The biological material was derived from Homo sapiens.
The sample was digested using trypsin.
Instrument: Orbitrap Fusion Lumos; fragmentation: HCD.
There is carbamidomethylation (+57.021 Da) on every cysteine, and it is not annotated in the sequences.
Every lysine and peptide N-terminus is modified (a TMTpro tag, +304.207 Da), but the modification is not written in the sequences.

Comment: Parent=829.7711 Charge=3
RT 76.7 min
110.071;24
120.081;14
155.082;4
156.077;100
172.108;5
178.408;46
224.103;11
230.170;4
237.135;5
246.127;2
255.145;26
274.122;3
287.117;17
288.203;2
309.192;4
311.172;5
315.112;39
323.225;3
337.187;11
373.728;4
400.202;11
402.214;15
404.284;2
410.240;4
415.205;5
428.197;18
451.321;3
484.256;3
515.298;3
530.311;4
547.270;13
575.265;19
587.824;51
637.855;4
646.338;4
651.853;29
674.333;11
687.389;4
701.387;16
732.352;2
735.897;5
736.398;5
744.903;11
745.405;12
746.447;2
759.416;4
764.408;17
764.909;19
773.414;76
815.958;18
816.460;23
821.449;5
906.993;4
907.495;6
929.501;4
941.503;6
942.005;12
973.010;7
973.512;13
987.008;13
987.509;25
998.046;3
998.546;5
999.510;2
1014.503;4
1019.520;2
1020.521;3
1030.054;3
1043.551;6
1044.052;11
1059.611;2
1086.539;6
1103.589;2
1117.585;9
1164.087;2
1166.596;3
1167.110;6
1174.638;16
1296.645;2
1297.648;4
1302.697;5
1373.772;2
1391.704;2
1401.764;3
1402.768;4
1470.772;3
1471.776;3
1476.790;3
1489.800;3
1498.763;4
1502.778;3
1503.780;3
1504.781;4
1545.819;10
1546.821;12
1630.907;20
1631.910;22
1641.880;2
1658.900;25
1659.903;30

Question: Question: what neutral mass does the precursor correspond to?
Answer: First m/z − 1.00728, then × 3: 2486.291 Da.

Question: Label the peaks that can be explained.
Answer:
156.077 y1
773.414 b12(2+)
587.824 b8(2+)
315.112 internal PGC
1659.903 b13+i
651.853 b9(2+)
255.145 y2
1658.900 b13
987.509 b16(2+)+i
110.071 imm H
1631.910 a13+i
1630.907 a13
764.909 b12-H2O(2+)+i
575.265 internal PGCIF
428.197 internal IPGC
764.408 b12-H2O(2+)
701.387 b10(2+)
1174.638 b8
402.214 y3
120.081 imm F
987.008 b16(2+)
745.405 b11(2+)+i
1546.821 b12+i
1044.052 b17(2+)+i
674.333 internal PGCIFV
744.903 b11(2+)
1545.819 b12
1086.539 y10
907.495 b15(2+)+i
1043.551 b17(2+)
1302.697 b9
237.135 y2-H2O
736.398 b11-H2O(2+)+i
735.897 b11-H2O(2+)
821.449 b13-NH3(2+)
415.205 y7(2+)
906.993 b15(2+)
530.311 b7(2+)
155.082 internal PG
1402.768 b10+i
1297.648 y12-NH3+i
929.501 b6-NH3
373.728 b4(2+)
1471.776 b11-NH3
515.298 y4
1401.764 b10
274.122 internal CI
746.447 b4
1296.645 y12-NH3
1373.772 a10
732.352 y6
999.510 y9
246.127 internal CI-CO
1641.880 b13-NH3
1059.611 b7

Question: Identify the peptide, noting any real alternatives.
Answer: GLRDEALDQVSGIPGCIFVH
Match confidence: 0.99